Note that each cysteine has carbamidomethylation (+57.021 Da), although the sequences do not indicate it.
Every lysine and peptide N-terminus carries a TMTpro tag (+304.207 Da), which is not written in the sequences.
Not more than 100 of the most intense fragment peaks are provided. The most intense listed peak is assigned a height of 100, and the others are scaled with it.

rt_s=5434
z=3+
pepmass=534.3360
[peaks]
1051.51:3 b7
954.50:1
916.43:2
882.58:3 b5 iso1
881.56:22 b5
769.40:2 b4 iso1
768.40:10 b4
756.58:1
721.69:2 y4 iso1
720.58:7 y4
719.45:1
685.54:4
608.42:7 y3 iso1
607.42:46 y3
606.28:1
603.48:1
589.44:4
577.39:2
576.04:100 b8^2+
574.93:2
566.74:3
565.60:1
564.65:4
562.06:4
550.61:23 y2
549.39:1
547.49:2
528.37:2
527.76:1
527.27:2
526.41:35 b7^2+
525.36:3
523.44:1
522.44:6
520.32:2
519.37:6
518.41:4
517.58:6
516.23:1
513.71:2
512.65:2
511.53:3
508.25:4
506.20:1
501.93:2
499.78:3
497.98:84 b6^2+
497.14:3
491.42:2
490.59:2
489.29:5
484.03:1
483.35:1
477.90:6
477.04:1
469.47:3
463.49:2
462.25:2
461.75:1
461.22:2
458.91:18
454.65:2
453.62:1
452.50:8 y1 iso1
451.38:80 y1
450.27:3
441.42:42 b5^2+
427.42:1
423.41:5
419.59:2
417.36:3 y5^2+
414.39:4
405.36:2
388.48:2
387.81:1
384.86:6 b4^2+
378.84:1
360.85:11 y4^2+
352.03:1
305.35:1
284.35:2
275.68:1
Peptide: TNTFIIGVK (confidence 99%)
Mods: only the fixed ones | Molecular formula: C62[13C]14H127N13[15N]4O19 | Calculated monoisotopic mass: 1599.9845 Da | Mass error: +1.0 ppm | Backbone bonds with an ion: 5 of 8 | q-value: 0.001 | Protein match: Glutathione hydrolase 7 (Ggt7, Q99JP7) | Order not fixed by the main ion series: T1-F4

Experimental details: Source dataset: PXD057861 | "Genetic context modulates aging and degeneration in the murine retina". Derived from Mus musculus. Proteomics part of a multi-omics study of retinal aging across nine genetically diverse mouse strains (C57BL/6J, 129S1/SvImJ, NZO/HlLtJ, WSB/EiJ, CAST/EiJ, PWK/PhJ, NOD/ShiLtJ, A/J, BALB/cJ) at 4, 12 and 18+ months in both sexes. Retinal samples were randomized into TMTpro 16-plex multiplexes with a pooled carrier channel, so each run mixes strains and ages. Conditions of this sample: material: retina; mixed conditions: nine mouse strains at 4, 12 and 18 months, both sexes, plus pooled carrier channel. The digesting enzyme was trypsin. MS/MS on Orbitrap Eclipse, fragmentation by CID. Fragment m/z values are accurate only to about 0.5.